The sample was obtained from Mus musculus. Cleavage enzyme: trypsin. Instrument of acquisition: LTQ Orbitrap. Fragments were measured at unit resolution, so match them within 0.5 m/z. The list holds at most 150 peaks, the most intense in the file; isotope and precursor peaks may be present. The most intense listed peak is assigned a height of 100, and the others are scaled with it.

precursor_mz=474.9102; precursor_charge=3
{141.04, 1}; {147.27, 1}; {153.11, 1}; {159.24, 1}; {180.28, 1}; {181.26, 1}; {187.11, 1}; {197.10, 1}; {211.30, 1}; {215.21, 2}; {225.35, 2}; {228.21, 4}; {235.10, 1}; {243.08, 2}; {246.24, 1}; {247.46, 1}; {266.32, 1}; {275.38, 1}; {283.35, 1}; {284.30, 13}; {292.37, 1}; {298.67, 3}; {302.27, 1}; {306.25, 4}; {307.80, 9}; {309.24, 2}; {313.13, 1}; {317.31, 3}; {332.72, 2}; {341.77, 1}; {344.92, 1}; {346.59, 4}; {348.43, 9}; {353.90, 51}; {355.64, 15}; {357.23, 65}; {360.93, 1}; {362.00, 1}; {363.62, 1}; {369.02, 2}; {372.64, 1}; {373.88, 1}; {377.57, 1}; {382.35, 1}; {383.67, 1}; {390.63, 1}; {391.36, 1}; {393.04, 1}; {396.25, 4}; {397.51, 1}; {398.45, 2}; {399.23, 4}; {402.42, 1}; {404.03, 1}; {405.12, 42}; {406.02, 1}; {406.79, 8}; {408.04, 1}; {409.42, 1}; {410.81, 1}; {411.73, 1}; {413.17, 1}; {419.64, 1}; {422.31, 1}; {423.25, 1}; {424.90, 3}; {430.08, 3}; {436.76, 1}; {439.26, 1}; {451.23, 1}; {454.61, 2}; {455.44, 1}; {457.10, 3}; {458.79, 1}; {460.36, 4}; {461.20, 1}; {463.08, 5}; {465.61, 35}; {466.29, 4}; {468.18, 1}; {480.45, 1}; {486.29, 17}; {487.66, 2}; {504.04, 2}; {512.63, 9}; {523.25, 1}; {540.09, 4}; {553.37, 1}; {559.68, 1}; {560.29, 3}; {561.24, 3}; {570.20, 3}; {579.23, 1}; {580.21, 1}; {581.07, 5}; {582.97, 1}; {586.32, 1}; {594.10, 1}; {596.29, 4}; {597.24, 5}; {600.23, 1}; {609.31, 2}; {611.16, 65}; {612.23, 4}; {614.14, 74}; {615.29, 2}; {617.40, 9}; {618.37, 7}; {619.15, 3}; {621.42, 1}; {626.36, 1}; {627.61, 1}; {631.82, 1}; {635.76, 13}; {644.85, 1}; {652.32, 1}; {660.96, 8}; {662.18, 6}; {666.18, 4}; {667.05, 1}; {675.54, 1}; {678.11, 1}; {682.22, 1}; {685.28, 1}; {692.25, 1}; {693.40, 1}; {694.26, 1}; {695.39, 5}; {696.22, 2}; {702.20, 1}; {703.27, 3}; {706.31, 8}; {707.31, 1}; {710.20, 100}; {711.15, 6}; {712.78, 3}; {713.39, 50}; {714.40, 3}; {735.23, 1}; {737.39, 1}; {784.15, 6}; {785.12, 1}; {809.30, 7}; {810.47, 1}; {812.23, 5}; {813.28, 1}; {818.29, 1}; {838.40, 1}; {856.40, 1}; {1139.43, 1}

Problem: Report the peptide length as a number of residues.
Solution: Length: 12 residues.

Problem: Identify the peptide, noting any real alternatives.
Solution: R[Label:13C(6)]FDDAVVQSDMK[Label:13C(6)]
Est. probability: 99%

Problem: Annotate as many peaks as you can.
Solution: 710.20: b6 | 614.14: y5 | 611.16: b5 | 357.23: y6^2+ | 713.39: y6 | 405.12: b7^2+ | 486.29: y4 | 355.64: b6^2+ | 284.30: y2 | 635.76: b11^2+ | 512.63: b9^2+ | 307.80: y5^2+ | 348.43: y6-H2O^2+ or y6-NH3^2+ | 406.79: y7^2+ | 809.30: b7 | 711.15: b6 isotope | 812.23: y7 | 597.24: y5-NH3 | 540.09: b4 | 612.23: b5 isotope | 306.25: b5^2+ | 399.23: y3 | 570.20: b10^2+ | 714.40: y6 isotope | 615.29: y5 isotope | 813.28: y7 isotope | 810.47: b7 isotope

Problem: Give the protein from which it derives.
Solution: Heat shock cognate 71 kDa protein (Hspa8, P63017), residues 77 to 88.